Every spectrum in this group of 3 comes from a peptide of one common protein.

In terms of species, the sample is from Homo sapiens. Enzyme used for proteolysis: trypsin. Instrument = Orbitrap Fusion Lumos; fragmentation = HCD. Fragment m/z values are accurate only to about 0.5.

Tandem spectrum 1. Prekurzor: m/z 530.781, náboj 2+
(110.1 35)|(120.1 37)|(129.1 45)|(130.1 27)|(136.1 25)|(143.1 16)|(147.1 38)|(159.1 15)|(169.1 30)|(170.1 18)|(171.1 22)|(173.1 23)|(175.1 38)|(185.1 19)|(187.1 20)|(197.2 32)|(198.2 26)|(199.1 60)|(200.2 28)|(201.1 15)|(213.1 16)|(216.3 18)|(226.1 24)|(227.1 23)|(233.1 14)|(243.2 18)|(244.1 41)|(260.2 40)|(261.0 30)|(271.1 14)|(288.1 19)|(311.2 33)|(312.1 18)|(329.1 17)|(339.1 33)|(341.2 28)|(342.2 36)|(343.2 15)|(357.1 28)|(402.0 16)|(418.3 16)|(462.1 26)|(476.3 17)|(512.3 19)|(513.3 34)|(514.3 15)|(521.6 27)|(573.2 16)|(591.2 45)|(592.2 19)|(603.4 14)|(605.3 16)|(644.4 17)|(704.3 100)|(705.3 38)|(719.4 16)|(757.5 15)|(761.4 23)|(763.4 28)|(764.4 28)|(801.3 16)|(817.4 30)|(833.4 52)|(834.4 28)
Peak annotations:
| m/z | ion |
|---|---|
| 147.1 | y1+ +K |
| 260.2 | y2+ +L |
| 462.1 | y4+ +SD |
| 591.2 | y5+ +E |
| 704.3 | y6+ +I |
| 817.4 | y7+ +L |
| 143.1 | b1+ +(fo)-N |
| 244.1 | b2+ +T |
| 357.1 | b3+ +L |
| 801.3 | b7+ |
| 129.1 | y1-H2O+ |
| 243.2 | y2-NH3+ |
| 573.2 | y5-H2O+ |
| 226.1 | b2-H2O+ |
| 339.1 | b3-H2O+ |
| 329.1 | a3+ |
| 521.6 | precursor-H2O++ |
| 592.2 | y5+ 13C |
| 705.3 | y6+ 13C |
Proposed peptides:
* (fo)-NTLIESDLK | 85%
* something else | 15%

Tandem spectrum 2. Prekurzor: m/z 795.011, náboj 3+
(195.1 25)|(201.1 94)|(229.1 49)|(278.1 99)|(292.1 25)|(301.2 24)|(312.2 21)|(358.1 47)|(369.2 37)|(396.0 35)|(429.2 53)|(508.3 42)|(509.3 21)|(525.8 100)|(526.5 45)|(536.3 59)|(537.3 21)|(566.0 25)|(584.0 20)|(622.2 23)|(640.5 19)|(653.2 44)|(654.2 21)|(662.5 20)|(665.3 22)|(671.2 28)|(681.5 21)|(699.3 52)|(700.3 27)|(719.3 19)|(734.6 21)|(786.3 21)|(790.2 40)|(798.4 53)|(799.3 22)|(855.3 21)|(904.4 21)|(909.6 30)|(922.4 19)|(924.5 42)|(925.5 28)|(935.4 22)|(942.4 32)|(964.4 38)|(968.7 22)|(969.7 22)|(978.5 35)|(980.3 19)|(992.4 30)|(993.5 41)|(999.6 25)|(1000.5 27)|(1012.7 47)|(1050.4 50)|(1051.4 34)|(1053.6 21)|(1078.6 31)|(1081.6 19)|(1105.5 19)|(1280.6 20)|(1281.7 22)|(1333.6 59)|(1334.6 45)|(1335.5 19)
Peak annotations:
| m/z | ion |
|---|---|
| 278.1 | y2+ +MK |
| 429.2 | y3+ +C(triox) |
| 653.2 | y5+ +SH |
| 790.2 | y6+ +H |
| 1050.4 | y8+ +PY |
| 525.8 | y8++ |
| 924.5 | y15++ |
| 662.5 | y16+++ +H |
| 681.5 | y17+++ +G |
| 719.3 | y18+++ +L |
| 229.1 | b2+ +DI |
| 536.3 | b5+ +LGH |
| 699.3 | b6+ +Y |
| 798.4 | b7+ +V |
| 855.3 | b8+ +G |
| 942.4 | b9+ +S |
| 1333.6 | b12+ +FED |
| 909.6 | b16++ |
| 1053.6 | b18++ +HC(triox) |
| 935.4 | y7-H2O+ |
| 201.1 | a2+ |
| 537.3 | b5+ 13C |
| 654.2 | y5+ 13C |
| 700.3 | b6+ 13C |
| 799.3 | b7+ 13C |
| 1051.4 | y8+ 13C |
| 1334.6 | b12+ 13C |
Proposed peptides:
* DILGHYVGSFEDPYHSHC(triox)MK | 90%

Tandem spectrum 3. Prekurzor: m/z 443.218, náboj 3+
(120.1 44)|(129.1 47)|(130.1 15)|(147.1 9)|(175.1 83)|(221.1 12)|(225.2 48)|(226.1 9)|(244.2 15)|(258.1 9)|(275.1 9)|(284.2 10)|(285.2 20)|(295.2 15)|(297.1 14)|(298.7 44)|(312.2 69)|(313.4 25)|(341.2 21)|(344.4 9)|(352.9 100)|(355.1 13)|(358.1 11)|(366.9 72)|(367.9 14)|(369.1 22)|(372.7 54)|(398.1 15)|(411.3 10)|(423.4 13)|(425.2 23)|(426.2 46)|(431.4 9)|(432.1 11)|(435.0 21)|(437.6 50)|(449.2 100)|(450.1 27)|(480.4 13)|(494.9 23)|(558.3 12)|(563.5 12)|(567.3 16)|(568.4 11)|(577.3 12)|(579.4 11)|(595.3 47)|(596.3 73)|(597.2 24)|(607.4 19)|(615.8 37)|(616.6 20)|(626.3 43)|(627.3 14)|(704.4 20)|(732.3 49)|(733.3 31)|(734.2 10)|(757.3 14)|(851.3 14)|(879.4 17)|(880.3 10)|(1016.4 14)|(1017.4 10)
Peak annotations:
| m/z | ion |
|---|---|
| 175.1 | y1+ +R |
| 312.2 | y2+ +H |
| 449.2 | y3+ +H |
| 225.2 | y3++ |
| 596.3 | y4+ +F |
| 480.4 | y7++ +PEH |
| 558.3 | y8++ +R |
| 372.7 | y8+++ |
| 615.8 | y9++ +D |
| 369.1 | b3+ +PDR |
| 595.3 | b5+ +PE |
| 732.3 | b6+ +H |
| 366.9 | b6++ |
| 879.4 | b7+ +F |
| 1016.4 | b8+ +H |
| 577.3 | b9++ +H |
| 295.2 | y2-NH3+ |
| 341.2 | a3+ |
| 432.1 | y3-NH3+ or y6++ |
| 120.1 | imm. F |
| 450.1 | y3+ 13C |
| 597.2 | y4+ 13C |
| 880.3 | b7+ 13C |
| 1017.4 | b8+ 13C |
Proposed peptides:
* PDRPEHFHHR | 99%

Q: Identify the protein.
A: Nebulin (NEB, P20929).